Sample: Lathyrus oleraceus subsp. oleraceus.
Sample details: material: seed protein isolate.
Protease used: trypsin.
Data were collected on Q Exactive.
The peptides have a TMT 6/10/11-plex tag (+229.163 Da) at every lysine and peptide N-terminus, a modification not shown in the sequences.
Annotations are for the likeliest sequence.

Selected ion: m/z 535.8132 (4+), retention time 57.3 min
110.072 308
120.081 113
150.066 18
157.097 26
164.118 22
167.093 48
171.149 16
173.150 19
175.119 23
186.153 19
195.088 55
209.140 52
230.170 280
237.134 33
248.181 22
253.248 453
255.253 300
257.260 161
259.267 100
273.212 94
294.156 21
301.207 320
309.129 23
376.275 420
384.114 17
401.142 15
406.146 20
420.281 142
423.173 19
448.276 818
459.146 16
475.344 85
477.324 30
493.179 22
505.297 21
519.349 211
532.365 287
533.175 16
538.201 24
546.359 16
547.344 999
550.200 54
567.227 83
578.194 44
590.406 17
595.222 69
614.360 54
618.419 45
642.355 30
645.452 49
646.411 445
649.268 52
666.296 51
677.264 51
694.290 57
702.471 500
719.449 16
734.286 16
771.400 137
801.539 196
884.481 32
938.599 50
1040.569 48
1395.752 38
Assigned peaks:
- 376.275: y1
- 475.344: y2
- 532.365: y3
- 645.452: y4
- 702.471: y5
- 801.539: y6
- 938.599: y7
- 1395.752: y12
- 301.207: b1
- 448.276: b2
- 547.344: b3
- 646.411: b4
- 273.212: a1
- 420.281: a2
- 519.349: a3
- 618.419: a4
- 157.097: internal VG
- 167.093: internal GH-CO
- 195.088: internal GH
- 209.140: internal HV-CO
- 237.134: internal HV
- 294.156: internal GHV
- 309.129: internal NGH
- 401.142: internal GDNN
- 423.173: internal NNGH
- 110.072: imm. H
- 120.081: imm. F
- 230.170: tag ion
Proposed peptide: AFVVVGDNNGHVGLGVK
Assignment confidence: 99%
Modifications: only the fixed ones; Formula: C91[13C]8H160N24[15N]2O26; Calculated monoisotopic mass: 2139.2206 Da; Error: +1.4 ppm; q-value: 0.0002; Order not fixed by the main ion series: G6-G10